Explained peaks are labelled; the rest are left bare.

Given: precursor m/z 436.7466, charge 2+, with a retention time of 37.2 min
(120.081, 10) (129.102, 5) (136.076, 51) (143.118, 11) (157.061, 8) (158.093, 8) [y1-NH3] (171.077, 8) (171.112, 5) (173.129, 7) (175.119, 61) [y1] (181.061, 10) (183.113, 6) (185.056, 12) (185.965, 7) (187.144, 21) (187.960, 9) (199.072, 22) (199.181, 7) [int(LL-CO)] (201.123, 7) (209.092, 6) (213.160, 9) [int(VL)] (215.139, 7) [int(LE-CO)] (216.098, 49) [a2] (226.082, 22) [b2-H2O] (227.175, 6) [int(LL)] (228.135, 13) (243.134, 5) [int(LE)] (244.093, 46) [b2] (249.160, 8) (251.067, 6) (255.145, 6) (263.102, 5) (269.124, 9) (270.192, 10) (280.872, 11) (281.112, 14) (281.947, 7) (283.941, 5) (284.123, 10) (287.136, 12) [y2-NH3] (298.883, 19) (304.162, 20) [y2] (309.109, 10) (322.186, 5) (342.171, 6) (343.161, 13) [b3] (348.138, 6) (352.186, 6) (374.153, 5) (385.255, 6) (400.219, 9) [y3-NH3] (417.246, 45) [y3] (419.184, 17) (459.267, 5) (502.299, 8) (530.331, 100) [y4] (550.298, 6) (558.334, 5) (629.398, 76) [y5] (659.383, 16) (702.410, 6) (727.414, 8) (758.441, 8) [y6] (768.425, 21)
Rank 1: NEVLLER (prob. 99%)
Precursor mass error: +2.7 ppm
Explained intensity: 52%
Cleavages seen: 6 of 6
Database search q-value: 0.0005
Observed mass: 871.479 Da
Residues the ladder does not order: none

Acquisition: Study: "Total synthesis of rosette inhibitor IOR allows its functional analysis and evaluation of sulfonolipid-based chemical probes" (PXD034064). Proteolysis was carried out with trypsin.